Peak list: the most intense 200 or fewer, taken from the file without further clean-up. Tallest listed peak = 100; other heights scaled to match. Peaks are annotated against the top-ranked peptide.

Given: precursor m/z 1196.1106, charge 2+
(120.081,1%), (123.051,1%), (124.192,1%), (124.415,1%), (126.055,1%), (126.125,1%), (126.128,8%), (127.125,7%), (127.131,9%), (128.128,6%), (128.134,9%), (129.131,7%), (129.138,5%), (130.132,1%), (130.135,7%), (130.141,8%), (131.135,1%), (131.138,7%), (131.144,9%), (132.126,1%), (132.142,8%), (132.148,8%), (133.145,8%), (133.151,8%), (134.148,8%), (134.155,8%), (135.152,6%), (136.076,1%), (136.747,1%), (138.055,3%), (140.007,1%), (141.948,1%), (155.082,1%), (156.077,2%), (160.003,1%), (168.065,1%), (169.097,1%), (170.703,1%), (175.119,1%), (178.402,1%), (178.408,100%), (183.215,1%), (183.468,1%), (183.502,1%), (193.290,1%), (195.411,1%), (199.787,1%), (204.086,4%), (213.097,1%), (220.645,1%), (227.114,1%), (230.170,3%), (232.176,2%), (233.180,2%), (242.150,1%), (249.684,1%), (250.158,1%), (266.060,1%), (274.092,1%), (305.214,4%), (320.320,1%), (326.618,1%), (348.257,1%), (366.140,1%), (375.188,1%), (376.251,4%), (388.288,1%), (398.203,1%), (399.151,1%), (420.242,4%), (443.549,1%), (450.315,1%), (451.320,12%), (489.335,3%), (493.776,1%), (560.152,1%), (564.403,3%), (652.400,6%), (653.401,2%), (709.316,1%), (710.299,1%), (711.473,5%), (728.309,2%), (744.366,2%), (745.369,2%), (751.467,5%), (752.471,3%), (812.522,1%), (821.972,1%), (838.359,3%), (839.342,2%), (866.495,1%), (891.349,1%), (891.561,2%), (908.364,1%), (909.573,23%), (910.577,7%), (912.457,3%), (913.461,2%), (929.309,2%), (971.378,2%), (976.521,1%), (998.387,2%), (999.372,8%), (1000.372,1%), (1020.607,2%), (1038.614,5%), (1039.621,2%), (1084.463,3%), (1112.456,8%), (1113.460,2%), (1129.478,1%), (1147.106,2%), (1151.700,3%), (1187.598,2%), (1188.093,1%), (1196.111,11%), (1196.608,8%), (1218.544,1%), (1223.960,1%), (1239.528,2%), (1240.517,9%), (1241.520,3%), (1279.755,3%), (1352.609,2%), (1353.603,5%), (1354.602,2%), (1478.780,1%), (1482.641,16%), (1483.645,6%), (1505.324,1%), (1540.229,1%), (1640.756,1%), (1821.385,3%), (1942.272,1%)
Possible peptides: none found
Neutral mass: 2390.207 Da

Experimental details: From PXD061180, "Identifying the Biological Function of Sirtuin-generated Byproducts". The origin of the sample is Homo sapiens. Sample details: strain: HCT116; material: cell lysate; extract: soluble fraction after 48-58 °C heat gradient; multiplexed treatments: water control, O-acetyl-ADP-ribose, ADP-ribose, nicotinamide, NAD, AMP (1 mM each). The digesting enzyme was trypsin. MS instrument: Orbitrap Fusion Lumos | fragmentation: HCD.